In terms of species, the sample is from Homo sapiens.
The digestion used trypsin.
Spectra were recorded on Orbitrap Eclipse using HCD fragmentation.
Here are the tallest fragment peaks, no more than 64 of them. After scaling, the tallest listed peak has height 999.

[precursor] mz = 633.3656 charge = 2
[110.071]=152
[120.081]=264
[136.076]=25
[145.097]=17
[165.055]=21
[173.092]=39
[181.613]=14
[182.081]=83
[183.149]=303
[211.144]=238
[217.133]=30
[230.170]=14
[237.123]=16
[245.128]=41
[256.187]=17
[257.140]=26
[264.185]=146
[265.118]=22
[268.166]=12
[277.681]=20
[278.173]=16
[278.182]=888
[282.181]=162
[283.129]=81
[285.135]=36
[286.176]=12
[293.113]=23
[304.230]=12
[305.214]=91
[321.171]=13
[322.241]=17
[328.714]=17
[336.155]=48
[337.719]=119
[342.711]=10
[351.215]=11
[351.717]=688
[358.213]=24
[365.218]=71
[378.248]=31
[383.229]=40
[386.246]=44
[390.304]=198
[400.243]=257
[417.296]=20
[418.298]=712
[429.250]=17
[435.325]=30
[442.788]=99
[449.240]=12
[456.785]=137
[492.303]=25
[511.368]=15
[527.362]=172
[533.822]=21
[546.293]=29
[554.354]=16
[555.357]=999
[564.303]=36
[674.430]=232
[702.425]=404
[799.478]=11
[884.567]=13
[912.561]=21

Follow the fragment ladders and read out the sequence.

Precursor record: m/z 633.3656 | charge 2+ | neutral mass 1264.717 Da.

The y ions, taken from the C-terminus, build up from water plus a proton (19.018):
y1 182.081: +163.063 = Y
y2 283.129: +101.048 = T
y? 564.303: +281.174 = a gap, left open
How far from the last y ion to MH+? 701.42 = a gap, left open

b series, reading in from the N-terminus, initial value a proton (1.007):
b1 418.298: +417.291 = L/I with the terminal +304.21
b2 555.357: +137.059 = H
b3 702.425: +147.068 = F
b4 799.478: +97.053 = P
b5 912.561: +113.083 = L/I
Final b -> MH+ less water: 335.15 = a gap, left open

b 912.561 plus y 283.129 differs from the neutral mass plus two protons by 71.04 = A

Answer: the peptide is [TMTpro]-IHFPLATY, with calculated mass 1264.714 Da. The steps do not tell L from I, so the letters chosen there are not shown by the ladders.

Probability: 0.99
Fragment annotation:
m/z 110.071: imm(H)
m/z 120.081: imm(F)
m/z 136.076: imm(Y)
m/z 145.097: AT-CO internal
m/z 173.092: AT internal
m/z 182.081: y1
m/z 183.149: PL-CO internal
m/z 211.144: PL internal
m/z 217.133: FP-CO internal
m/z 245.128: FP internal
m/z 257.140: HF-CO internal
m/z 265.118: y2-H2O
m/z 268.166: LAT-H2O internal
m/z 282.181: PLA internal
m/z 283.129: y2
m/z 285.135: HF internal
m/z 286.176: LAT internal
m/z 305.214: intact tag
m/z 336.155: y3-H2O
m/z 358.213: FPL internal
m/z 383.229: PLAT internal
m/z 390.304: a1
m/z 400.243: b4++
m/z 418.298: b1
m/z 429.250: FPLA internal
m/z 449.240: y4-H2O
m/z 456.785: b5++
m/z 492.303: b6++
m/z 527.362: a2
m/z 533.822: b7-H2O++
m/z 546.293: y5-H2O
m/z 555.357: b2
m/z 564.303: y5
m/z 674.430: a3
m/z 702.425: b3
m/z 799.478: b4
m/z 884.567: a5
m/z 912.561: b5